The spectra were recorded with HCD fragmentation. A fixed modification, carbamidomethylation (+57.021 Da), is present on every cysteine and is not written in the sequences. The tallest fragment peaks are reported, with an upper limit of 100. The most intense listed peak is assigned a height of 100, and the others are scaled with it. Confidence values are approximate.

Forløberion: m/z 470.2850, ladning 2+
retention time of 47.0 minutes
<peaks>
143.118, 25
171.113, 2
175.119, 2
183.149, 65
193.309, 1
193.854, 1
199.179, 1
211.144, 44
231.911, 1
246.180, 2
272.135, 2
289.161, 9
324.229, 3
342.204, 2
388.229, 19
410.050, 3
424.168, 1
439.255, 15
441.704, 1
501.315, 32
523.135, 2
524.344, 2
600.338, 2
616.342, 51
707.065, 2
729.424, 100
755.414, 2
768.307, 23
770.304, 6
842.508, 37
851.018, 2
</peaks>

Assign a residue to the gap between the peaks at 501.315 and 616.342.
The spacing of 115.027 matches aspartate (D), whose residue mass is 115.027.

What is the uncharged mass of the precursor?
938.555 Da, from (m/z − 1.00728) × 2.

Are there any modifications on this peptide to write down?
No, nothing to report.

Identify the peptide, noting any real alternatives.
PLLDIVGGR, 99%

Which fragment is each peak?
y1 175.119 | a2 183.149 | b2 211.144 | y3-NH3 272.135 | y3 289.161 | b3 324.229 | LLD internal 342.204 | y4 388.229 | b4 439.255 | y5 501.315 | y6 616.342 | y7 729.424 | y8 842.508

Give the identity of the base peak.
At m/z 729.424 the ion is y7, which denotes the last 7 residues (LDIVGGR), charge 1+.

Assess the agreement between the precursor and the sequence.
That is an error of +0.6 ppm, since the calculated m/z is 470.2847.

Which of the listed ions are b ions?
b2, b3 and b4.

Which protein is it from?
Azurocidin (AZU1, P20160), residues 23 to 31.